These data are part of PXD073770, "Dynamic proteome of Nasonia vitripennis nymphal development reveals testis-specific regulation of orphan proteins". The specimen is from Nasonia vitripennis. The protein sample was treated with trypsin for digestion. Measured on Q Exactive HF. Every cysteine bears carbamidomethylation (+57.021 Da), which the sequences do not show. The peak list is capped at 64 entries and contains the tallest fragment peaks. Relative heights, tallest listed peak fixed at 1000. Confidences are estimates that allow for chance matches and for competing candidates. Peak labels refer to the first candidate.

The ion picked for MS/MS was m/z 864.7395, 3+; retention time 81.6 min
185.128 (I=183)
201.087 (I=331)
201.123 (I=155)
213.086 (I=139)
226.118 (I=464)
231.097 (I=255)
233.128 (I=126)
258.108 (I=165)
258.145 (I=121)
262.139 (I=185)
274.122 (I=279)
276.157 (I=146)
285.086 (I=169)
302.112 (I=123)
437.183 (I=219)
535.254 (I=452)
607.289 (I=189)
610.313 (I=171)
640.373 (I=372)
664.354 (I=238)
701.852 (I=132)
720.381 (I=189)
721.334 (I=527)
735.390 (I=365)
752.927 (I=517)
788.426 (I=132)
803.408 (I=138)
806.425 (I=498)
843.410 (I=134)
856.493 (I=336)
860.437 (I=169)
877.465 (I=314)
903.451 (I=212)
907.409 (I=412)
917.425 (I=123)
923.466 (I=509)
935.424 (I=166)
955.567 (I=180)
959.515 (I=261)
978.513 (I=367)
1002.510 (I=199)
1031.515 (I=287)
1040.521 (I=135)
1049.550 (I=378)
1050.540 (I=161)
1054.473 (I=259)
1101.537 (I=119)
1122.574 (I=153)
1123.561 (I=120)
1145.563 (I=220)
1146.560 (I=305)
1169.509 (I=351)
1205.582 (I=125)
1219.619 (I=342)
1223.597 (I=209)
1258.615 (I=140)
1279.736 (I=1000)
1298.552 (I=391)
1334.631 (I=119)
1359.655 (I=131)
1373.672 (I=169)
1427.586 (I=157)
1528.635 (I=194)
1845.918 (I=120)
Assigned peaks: y6 (788.43); y7 (903.45); y8 (1002.51); y11 (1359.66); y15 (1845.92); y15(2+) (923.47); y17(2+) (1031.52); b2 (302.11); y19-H2O(2+) (1101.54); a2 (274.12)
Best hit: WDASASEPEFLDELVDEQKEVR
How sure: good, 90%
Modified residues: none; Formula: C113H170N28O42; Calculated monoisotopic mass: 2591.2027 Da; Share of listed intensity explained: 13%; Backbone bonds with an ion: 7 of 21; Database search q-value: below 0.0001; Observed mass: 2591.197 Da; Residues whose order the peaks leave open: W1-D2, A3-A5, S6-E7, P8-L11, D12-L14, E17-R22